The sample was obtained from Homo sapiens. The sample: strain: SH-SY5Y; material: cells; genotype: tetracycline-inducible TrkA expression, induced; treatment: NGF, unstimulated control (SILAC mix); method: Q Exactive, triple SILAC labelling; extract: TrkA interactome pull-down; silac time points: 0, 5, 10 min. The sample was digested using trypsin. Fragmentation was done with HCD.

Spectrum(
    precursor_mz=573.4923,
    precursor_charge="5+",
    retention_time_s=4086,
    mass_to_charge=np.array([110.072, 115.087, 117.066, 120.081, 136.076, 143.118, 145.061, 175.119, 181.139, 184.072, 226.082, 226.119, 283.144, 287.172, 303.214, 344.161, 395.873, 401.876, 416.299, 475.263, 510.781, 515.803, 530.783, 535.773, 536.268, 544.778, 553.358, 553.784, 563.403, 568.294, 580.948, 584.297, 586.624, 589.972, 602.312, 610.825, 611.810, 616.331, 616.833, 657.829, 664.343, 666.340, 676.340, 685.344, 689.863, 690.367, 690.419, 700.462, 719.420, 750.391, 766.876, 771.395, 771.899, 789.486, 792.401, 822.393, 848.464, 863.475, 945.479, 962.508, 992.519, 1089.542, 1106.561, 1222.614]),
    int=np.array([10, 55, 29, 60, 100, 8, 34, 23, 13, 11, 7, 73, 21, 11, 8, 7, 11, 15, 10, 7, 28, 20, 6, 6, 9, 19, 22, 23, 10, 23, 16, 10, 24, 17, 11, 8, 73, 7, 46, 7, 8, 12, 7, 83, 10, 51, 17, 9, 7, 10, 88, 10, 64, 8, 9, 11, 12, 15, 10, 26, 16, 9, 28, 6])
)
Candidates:
  GSGLQGHIIENPQYFSDAC[Carbamidomethyl]VHHIKR	confident, 99%
Precursor mass error: +9.3 ppm
Observed mass: 2862.425 Da
Order taken from the database: G1-S2, G3-I8
Peak assignments: imm(H) = 110.072; a2 = 117.066; imm(F) = 120.081; imm(Y) = 136.076; b2 = 145.061; y1 = 175.119; b3-H2O = 184.072; int PQ = 226.119; y2 = 303.214; y3 = 416.299; y7++ = 475.263; y8++ = 510.781; b11-H2O++ = 544.778; y4 = 553.358; b11++ = 553.784; y9++ = 568.294; y14+++ = 586.624; b12++ = 602.312; y10++ = 611.810; b13-NH3++ = 657.829; b13++ = 666.340; y11-H2O++ = 676.340; y11++ = 685.344; y5 = 690.419; b8 = 750.391; y12++ = 766.876; y6 = 789.486; y13-NH3++ = 822.393; b9 = 863.475; b10 = 992.519; b11-NH3 = 1089.542; b11 = 1106.561; y10 = 1222.614